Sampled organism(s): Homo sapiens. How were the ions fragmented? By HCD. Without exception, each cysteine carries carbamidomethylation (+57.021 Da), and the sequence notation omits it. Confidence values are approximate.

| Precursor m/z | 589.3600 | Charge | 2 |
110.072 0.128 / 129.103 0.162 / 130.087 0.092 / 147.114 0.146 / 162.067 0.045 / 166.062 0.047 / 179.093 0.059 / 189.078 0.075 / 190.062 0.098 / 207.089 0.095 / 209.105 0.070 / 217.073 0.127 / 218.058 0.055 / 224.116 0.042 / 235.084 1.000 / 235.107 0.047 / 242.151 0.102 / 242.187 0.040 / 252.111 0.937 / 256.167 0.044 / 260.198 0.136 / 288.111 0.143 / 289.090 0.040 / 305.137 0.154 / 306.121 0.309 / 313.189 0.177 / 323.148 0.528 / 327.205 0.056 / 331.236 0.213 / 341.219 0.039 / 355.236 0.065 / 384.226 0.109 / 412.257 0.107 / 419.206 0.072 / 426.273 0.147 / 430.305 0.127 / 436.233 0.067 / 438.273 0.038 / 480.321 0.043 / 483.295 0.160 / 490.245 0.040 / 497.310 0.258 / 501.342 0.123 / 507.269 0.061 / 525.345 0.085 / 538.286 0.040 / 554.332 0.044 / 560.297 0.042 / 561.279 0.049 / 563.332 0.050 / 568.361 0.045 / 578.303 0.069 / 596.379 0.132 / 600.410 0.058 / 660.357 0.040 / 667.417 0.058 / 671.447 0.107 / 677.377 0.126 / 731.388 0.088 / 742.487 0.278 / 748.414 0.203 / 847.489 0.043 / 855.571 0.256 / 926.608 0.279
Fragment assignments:
- 235.084: b(2)-17
- 252.111: b(2)
- 323.148: b(3)
- 306.121: b(3)-17
- 926.608: y(10)
- 742.487: y(8)
- 855.571: y(9)
- 331.236: y(3)
- 748.414: b(8)
- 313.189: internal AAVA
- 129.103: y(1)-18
- 305.137: b(3)-18
- 147.114: y(1)
- 260.198: y(2)
- 110.072: H immonium
- 430.305: y(4)
- 677.377: b(7)
- 501.342: y(5)
- 671.447: y(7)
- 242.151: internal AAV
- 130.087: y(1)-17
- 731.388: b(8)-17
- 419.206: b(4)-17
- 209.105: internal HA
- 578.303: b(6)
- 436.233: b(4)
- 355.236: internal IAAV
- 507.269: b(5)
- 600.410: y(6)
- 327.205: internal AIAA
- 561.279: b(6)-17
- 256.167: internal AIA
- 847.489: b(9)
- 560.297: b(6)-18
- 224.116: a(2)
- 490.245: b(5)-17
- 242.187: y(2)-18
- 341.219: internal AVAV
Candidate: NHAIAAVAVALK
How sure: secure, 99%
Close rivals: -
Formula: C53H92N16O14; Calculated mass: 1176.6979 Da; Matched intensity: 75%; Bond coverage: 10 of 11; Source protein: Serine hydroxymethyltransferase, mitochondrial (SHMT2, P34897); Location: 329-340; Measured neutral mass: 1176.705 Da